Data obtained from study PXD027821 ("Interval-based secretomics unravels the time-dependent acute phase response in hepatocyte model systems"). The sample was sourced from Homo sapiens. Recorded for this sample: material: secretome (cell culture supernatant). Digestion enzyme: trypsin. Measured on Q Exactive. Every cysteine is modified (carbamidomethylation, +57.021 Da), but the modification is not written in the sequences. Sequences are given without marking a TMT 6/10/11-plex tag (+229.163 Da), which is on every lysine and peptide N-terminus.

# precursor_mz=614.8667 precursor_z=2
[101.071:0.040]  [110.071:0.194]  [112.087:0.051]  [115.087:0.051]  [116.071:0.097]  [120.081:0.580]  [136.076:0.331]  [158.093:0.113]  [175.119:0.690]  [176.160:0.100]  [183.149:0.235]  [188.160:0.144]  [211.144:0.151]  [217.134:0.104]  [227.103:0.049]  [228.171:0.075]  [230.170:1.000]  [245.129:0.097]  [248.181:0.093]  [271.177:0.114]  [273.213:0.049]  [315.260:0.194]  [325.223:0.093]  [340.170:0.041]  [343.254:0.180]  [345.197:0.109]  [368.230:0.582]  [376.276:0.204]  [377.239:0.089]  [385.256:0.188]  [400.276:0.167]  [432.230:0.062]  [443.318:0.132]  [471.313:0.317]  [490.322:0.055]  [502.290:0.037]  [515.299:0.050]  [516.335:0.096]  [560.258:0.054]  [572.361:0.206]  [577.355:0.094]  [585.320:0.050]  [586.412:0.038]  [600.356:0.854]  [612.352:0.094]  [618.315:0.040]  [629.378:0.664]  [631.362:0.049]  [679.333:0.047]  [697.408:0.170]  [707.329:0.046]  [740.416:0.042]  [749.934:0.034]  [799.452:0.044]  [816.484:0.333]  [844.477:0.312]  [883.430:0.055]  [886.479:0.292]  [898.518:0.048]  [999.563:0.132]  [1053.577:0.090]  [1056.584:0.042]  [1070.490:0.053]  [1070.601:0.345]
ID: LGAEPFPLR 99%
Formula: C55[13C]4H94N13[15N]O14
Calculated monoisotopic mass: 1227.7178 Da
Mass error: +0.8 ppm
Bond coverage: 7 of 8
From protein: TRPM8 channel-associated factor 1 (TCAF1, Q9Y4C2)
Position in protein: 701-709
Protein's organism: Homo sapiens
Assignments:
mz,ion
230.170,intact tag
600.356,b4
175.119,y1
629.378,y5
368.230,y3-NH3
120.081,imm F
816.484,a6
471.313,b3
844.477,b6
886.479,y8
183.149,int(PL-CO)
572.361,a4
315.260,a1
385.256,y3
343.254,b1
697.408,b5
400.276,b2
211.144,int(PL)
443.318,a3
271.177,y2-NH3
158.093,y1-NH3
217.134,int(PF-CO)
245.129,int(PF)
612.352,y5-NH3
112.087,imm R-NH3
515.299,y4-NH3
227.103,int(EP)
740.416,y6-H2O